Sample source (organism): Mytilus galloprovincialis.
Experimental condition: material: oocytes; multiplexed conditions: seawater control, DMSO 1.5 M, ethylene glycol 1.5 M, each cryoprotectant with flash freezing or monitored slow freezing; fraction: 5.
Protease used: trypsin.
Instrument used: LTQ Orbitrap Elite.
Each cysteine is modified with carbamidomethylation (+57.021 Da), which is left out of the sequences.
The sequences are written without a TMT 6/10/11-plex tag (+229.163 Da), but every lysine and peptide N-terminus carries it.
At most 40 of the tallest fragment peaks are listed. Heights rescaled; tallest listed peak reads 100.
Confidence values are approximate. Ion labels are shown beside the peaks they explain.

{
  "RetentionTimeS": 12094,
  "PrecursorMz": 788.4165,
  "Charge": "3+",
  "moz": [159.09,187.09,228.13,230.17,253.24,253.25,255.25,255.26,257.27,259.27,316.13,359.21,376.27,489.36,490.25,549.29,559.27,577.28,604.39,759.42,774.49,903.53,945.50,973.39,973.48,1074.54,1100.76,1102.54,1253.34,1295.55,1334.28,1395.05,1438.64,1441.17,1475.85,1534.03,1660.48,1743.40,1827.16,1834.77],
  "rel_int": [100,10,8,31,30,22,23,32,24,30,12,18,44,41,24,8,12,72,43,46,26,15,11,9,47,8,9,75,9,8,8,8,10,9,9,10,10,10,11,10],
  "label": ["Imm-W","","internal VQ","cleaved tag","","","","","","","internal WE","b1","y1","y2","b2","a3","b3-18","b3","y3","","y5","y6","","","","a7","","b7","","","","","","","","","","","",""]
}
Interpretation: EMSPLWEMVQEGIDIK
Probability correct: 0.99
Modifications: only the fixed ones | Chemical formula: C100[13C]8H173N21[15N]2O31S2 | Calculated monoisotopic mass: 2362.2318 Da | Error: -1.8 ppm | Matched intensity: 57% | Cleavages seen: 9 of 15 | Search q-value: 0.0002 | Measured neutral mass: 2362.228 Da